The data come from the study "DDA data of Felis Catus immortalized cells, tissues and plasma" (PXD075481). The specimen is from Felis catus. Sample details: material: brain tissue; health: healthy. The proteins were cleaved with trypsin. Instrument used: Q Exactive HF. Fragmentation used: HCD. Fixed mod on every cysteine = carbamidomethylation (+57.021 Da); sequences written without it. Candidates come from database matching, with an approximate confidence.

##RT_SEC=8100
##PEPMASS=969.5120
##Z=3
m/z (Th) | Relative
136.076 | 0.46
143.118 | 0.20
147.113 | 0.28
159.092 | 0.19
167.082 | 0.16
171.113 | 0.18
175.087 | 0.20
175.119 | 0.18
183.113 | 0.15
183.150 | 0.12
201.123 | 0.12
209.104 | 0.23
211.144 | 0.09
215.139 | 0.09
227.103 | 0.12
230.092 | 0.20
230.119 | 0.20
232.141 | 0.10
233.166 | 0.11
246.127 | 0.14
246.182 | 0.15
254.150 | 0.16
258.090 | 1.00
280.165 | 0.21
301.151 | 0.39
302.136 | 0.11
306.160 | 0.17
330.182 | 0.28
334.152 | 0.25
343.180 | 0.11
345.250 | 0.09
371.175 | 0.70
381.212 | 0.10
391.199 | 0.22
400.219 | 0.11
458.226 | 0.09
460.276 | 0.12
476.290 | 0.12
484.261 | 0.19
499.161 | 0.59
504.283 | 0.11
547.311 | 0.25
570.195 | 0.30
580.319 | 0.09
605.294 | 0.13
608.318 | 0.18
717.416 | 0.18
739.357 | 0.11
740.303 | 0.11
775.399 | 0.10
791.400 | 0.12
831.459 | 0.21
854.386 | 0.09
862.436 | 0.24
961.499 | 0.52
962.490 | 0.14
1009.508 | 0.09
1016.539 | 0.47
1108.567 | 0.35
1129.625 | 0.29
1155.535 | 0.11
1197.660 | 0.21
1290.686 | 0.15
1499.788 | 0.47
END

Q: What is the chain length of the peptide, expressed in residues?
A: Length: 27 residues.

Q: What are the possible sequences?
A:
1. GLYGIKDDVFLSVPCILGQNGISDVVK (prob. 99%)

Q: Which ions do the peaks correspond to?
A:
m/z 371.175: int. PCI
m/z 961.499: b9+
m/z 1016.539: y10+
m/z 1499.788: y14+
m/z 136.076: immonium Y
m/z 1108.567: b10+
m/z 1129.625: y11+
m/z 147.113: y1+
m/z 547.311: y5+
m/z 862.436: b8+
m/z 391.199: b4+
m/z 831.459: y8+
m/z 143.118: a2+
m/z 484.261: int. PCIL
m/z 717.416: y7+
m/z 171.113: b2+
m/z 246.182: y2+
m/z 1290.686: b12-H2O+
m/z 476.290: a5+
m/z 460.276: y4+
m/z 504.283: b5+
m/z 302.136: int. SDV
m/z 345.250: y3+
m/z 458.226: int. KDDV

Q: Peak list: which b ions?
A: b2, b4, b5, b8, b9 and b10.

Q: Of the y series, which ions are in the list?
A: y1, y2, y3, y4, y5, y7, y8, y10, y11 and y14.

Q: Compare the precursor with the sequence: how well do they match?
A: Calculation gives m/z 969.5159, hence an error of -4.0 ppm.